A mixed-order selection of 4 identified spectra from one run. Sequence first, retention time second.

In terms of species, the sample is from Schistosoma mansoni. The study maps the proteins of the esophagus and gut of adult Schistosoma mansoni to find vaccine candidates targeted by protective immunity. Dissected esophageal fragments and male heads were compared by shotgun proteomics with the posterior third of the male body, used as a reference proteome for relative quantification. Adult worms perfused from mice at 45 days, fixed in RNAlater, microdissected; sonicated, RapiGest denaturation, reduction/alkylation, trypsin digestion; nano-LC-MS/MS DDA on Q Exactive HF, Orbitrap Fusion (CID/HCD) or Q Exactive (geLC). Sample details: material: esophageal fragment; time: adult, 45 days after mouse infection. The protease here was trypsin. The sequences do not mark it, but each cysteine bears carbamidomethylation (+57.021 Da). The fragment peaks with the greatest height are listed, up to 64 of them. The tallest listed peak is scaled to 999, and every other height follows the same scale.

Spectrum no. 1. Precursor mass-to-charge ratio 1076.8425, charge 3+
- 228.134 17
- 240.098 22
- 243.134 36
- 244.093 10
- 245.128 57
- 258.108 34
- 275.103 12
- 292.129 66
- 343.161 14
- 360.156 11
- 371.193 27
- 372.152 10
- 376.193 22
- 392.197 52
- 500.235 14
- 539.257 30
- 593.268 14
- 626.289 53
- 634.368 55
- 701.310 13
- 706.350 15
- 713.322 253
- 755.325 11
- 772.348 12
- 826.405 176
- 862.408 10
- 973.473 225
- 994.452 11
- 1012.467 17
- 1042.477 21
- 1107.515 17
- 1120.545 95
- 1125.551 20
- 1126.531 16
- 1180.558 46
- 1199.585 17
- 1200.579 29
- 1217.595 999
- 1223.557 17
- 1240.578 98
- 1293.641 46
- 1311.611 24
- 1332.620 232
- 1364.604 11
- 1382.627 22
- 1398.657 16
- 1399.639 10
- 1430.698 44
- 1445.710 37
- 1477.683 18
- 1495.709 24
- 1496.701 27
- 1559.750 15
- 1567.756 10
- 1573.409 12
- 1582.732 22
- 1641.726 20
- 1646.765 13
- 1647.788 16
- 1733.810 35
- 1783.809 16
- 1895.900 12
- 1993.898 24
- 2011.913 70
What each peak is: internal NL (228.134), internal EQ-H2O (240.098), b2 (243.134), internal EN (244.093), internal PF (245.128), internal EQ (258.108), internal NLD (343.161), internal DPF (360.156), b3 (371.193), internal QEN (372.152), y3 (376.193), internal PFF (392.197), b4 (500.235), y4 (539.257), y5 (626.289), b6 (701.310), y6 (713.322), b7-NH3 (755.325), b7 (772.348), y7 (826.405), y8 (973.473), b10 (1107.515), y9 (1120.545), y21++ (1180.558), y10-H2O (1199.585), y10-NH3 (1200.579), y10 (1217.595), y11 (1332.620), b13-H2O (1364.604), b13 (1382.627), y12 (1445.710), b14-H2O (1477.683), b14 (1495.709), b14 13C (1496.701), y13 (1559.750), b15 (1582.732), y15 (1733.810), b17 (1783.809), b19-H2O (1993.898), b19 (2011.913)
Potential peptides:
1. IEQENSAPTHTSSLSSNLDPFFISSYSNR	firm
RT (min): 60.7

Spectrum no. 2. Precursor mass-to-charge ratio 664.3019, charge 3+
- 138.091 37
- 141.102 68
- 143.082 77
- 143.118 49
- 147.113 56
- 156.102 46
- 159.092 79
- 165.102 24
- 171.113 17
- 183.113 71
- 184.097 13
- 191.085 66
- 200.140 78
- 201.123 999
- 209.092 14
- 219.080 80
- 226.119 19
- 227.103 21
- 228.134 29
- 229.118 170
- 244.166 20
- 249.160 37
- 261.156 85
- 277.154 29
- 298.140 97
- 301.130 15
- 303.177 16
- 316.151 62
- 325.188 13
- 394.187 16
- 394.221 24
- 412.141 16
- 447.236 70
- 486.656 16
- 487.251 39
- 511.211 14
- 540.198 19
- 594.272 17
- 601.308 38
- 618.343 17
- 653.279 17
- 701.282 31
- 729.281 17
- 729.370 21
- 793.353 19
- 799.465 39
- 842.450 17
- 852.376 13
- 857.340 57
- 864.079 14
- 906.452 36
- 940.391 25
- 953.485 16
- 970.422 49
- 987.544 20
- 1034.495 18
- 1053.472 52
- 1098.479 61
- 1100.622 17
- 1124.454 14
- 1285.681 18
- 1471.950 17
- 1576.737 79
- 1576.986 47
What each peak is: y1 (147.113), Imm-W (159.092), internal SM-CO (191.085), a2 (201.123), internal SM (219.080), b2 (229.118), y2 (261.156), b3-H2O (298.140), internal WN (301.130), b3 (316.151), internal CNH (412.141), y3 (447.236), internal VCNH (511.211), internal CNHQ (540.198), y4 (594.272), y5-CH4SO (601.308), y6-CH4SO (729.370), y7-CH4SO (842.450), y7 (906.452)
Potential peptides:
1. DLSMVCNHQIQAM(+15.99)WNK	firm
RT (min): 46.8

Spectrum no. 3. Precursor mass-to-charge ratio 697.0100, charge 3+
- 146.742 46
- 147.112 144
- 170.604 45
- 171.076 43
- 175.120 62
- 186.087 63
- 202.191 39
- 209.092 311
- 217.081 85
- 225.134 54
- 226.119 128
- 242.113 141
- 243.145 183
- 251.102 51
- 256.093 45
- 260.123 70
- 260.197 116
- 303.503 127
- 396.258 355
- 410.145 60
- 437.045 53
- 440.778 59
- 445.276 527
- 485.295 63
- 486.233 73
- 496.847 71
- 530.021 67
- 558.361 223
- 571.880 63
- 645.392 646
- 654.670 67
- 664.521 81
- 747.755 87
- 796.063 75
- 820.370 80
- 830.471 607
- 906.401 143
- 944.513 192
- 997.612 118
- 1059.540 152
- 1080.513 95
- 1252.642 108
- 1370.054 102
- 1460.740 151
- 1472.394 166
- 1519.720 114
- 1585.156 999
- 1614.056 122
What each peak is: y1 (147.112), internal GQ (186.087), internal TD (217.081), b2-H2O (225.134), b2-NH3 (226.119), b2 (243.145), y2 (260.197), y4 (445.276), b4 (486.233), y5 (558.361), y6 (645.392), y8 (830.471), y9 (944.513), y10 (1059.540)
Potential peptides:
1. NKQDKTDEADNGQSLGQLK	firm
RT (min): 24.0

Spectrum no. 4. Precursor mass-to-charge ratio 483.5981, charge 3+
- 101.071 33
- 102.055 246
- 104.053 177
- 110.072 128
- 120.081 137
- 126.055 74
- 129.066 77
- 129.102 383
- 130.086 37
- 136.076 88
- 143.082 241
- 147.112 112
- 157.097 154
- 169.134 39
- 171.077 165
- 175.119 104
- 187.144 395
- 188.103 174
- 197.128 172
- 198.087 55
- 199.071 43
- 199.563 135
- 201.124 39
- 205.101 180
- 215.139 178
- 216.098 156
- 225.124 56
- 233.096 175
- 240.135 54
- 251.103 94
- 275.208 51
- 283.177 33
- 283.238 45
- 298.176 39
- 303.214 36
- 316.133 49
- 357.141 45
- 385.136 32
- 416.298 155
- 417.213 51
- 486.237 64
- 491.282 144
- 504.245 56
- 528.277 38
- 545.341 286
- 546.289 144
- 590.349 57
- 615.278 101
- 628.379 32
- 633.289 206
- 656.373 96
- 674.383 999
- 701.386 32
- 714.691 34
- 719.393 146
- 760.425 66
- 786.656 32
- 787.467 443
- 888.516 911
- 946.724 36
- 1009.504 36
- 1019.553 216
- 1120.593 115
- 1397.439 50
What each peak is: Imm-E (102.055), Imm-M (104.053), y1-H2O (129.102), y1-NH3 (130.086), y1 (147.112), internal TL-CO (187.144), a2 (188.103), internal TL-H2O (197.128), b2-H2O (198.087), b2-NH3 (199.071), internal TM-CO (205.101), internal TL (215.139), b2 (216.098), internal TM (233.096), y2 (303.214), y3 (416.298), internal EELR (528.277), y4 (545.341), y5-H2O (656.373), y5 (674.383), y6 (787.467), y7 (888.516), y8 (1019.553), y9 (1120.593)
Potential peptides:
1. NTLTMTIEELRK	firm
RT (min): 50.3